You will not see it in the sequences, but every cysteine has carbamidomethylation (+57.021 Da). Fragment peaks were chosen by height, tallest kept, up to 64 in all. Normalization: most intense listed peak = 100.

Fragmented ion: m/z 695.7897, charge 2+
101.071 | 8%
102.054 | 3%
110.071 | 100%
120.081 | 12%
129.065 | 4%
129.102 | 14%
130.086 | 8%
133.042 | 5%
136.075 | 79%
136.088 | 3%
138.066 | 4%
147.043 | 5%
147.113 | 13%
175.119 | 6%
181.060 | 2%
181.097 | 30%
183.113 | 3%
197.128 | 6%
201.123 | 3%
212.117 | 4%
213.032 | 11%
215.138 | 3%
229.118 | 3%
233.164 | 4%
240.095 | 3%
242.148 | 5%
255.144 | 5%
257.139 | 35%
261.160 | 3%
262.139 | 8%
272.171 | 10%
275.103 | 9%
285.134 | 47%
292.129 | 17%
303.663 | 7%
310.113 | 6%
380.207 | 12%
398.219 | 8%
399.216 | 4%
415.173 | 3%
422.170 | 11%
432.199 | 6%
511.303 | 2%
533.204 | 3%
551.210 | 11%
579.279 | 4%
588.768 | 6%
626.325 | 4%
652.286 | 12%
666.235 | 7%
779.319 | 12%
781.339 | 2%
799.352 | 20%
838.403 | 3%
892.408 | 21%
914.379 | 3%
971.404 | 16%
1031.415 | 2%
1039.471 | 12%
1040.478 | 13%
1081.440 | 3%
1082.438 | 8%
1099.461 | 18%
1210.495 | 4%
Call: YQQGDFGYCPR, high
PTMs: only the fixed ones
Formula: C61H83N17O19S
Monoisotopic mass: 1389.5772 Da
Share of listed intensity explained: 34%
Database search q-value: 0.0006
Protein's organism: Homo sapiens
Neutral mass: 1389.565 Da
Order not fixed by the main ion series: Y1-Q2, G7-Y8
Ion assignments: 136.075 imm Y; 799.352 y6; 1099.461 y9; 292.129 b2; 971.404 y8; 652.286 y5; 120.081 imm F; 272.171 y2; 275.103 b2-NH3; 101.071 imm Q; 1082.438 y9-NH3; 175.119 y1; 432.199 y3; 255.144 y2-NH3; 133.042 imm C(cam); 1210.495 y10-NH3; 914.379 y7; 1081.440 y9-H2O; 415.173 y3-NH3

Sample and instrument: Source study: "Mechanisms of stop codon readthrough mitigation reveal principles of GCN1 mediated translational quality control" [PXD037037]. Species in the dataset: Caenorhabditis elegans and Homo sapiens. The peptides result from digestion with trypsin. Instrument and fragmentation method: Q Exactive HF, HCD.